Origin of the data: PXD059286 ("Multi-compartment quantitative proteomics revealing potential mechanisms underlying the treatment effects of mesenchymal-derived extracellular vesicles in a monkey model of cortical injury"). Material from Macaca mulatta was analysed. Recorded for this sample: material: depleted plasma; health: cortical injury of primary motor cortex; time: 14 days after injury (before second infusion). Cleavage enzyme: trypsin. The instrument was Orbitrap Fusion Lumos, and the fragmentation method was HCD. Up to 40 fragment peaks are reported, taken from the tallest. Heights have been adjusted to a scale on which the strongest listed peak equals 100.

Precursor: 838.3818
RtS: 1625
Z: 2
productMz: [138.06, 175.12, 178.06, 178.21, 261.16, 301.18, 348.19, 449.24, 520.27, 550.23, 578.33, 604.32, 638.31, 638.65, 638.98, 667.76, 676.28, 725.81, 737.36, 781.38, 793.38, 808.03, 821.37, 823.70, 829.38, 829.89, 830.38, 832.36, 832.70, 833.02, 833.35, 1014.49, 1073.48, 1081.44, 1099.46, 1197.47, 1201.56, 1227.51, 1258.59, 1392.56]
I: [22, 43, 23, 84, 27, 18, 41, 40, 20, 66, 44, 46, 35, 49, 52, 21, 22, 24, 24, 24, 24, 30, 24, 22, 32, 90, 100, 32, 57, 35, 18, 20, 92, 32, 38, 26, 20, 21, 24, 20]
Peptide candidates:
* SDTNGKYENFATSNK, secure
Calculated monoisotopic mass: 1674.7485 Da | Precursor error: +0.3 ppm | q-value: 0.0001 | Residues whose order the peaks leave open: S1-D2, T3-N4, Y7-E8, N9-F10, N14-K15
Ions assigned:
* 261.16 = y2
* 348.19 = y3
* 449.24 = y4
* 520.27 = y5
* 737.36 = y13²⁺
* 781.38 = y7
* 829.38 = prec-H2O²⁺
* 1073.48 = y9
* 1201.56 = y10
* 1227.51 = b11
* 1258.59 = y11